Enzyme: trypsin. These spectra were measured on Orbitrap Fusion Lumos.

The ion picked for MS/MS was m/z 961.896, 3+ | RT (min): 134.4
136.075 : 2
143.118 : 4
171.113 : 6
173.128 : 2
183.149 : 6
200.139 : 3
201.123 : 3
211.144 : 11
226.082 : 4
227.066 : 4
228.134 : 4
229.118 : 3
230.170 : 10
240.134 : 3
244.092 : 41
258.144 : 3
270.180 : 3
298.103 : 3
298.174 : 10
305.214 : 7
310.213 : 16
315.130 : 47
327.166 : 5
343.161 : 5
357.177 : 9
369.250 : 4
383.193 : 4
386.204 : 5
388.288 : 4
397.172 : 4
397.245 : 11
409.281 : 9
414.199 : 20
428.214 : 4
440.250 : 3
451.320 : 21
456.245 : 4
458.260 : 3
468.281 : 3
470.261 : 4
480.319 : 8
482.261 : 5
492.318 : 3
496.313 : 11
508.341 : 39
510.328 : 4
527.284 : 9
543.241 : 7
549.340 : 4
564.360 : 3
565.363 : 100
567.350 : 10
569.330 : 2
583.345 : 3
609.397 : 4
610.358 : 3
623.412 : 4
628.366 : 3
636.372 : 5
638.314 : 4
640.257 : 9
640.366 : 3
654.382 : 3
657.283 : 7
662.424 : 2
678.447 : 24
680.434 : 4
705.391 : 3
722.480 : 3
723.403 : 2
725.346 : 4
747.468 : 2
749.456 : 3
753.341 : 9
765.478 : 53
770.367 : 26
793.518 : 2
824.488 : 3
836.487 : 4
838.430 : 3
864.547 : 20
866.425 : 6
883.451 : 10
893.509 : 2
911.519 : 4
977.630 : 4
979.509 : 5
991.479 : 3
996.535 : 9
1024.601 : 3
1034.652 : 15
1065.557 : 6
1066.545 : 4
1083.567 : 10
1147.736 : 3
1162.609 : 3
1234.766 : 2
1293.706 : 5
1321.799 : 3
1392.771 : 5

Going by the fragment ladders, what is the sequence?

Precursor record: m/z 961.896 | charge 3+ | neutral mass 2882.666 Da.

y series, reading in from the C-terminus, initial value water plus a proton (19.018):
y1 451.320: +432.302 = K(+304.21)
y2 508.341: +57.021 = G
y3 565.363: +57.022 = G
y4 678.447: +113.084 = L/I
y5 765.478: +87.031 = S
y6 864.547: +99.069 = V
y7 977.630: +113.083 = L/I
y8 1034.652: +57.022 = G
y9 1147.736: +113.084 = L/I
y10 1234.766: +87.030 = S
y11 1321.799: +87.033 = S
MH+ minus the last y ion: 1561.87 = an unassigned stretch

For the b series, read from the N-terminus and start from a proton (1.007):
b2 244.092: +243.085 = perhaps D + Q, or E + N, or G + W (order unknown)
b3 315.130: +71.038 = A
b4 414.199: +99.069 = V
b5 543.241: +129.042 = E
b6 657.283: +114.042 = N
b7 770.367: +113.084 = L/I
b8 883.451: +113.084 = L/I
b9 996.535: +113.084 = L/I
b10 1083.567: +87.032 = S
b12 1293.706: +210.139 = perhaps L/I + P (order unknown)
b13 1392.771: +99.065 = V

The complement of y 1321.799 lies 170.11 from b 1392.771: perhaps A + V, or G + L/I (order unknown)

Combined: <gap 243.085>AVENLLLS<gap 210.139>V<gap 170.11>SSLGLVSLGGK(tmtpro). These steps give only the mass of each gap. Leu and Ile weigh the same, so both are written L.

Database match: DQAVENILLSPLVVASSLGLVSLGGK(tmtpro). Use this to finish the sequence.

243.085 = DQ (calculated 243.086)
210.139 = PL (calculated 210.137)
170.11 = VA (calculated 170.106)
Peptide mass: 2882.665 Da (calculated).

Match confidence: confident
Ion assignments:
565.363	y3
765.478	y5
315.130	b3
244.092	b2
508.341	y2
770.367	b7
678.447	y4
451.320	y1
864.547	y6
414.199	b4
310.213	PLV internal
1034.652	y8
211.144	PL internal
397.245	SPLV internal
298.174	LSP internal
1083.567	b10
567.350	PLVVAS internal
883.451	b8
753.341	b7-NH3
357.177	ENI internal
409.281	PLVV internal
640.257	b6-NH3
996.535	b9
480.319	y7-H2O 2+
657.283	b6
543.241	b5
305.214	tag ion
866.425	b8-NH3
183.149	PL-CO internal
171.113	AV internal
1065.557	b10-H2O
343.161	VEN internal
1293.706	b12
1392.771	b13
386.204	a4
979.509	b9-NH3
470.261	ENIL internal
977.630	y7
1066.545	b10-NH3
227.066	b2-NH3
456.245	VENI internal
397.172	b4-NH3
226.082	b2-H2O
428.214	QAVE internal
228.134	NI internal
143.118	AV-CO internal
258.144	VAS internal
229.118	VE internal
1321.799	y11
270.180	VVA internal
201.123	LS internal
298.103	b3-NH3
1162.609	b11-H2O
240.134	VAS-H2O internal
1147.736	y9
200.139	NI-CO internal
747.468	y5-H2O
173.128	LS-CO internal
1234.766	y10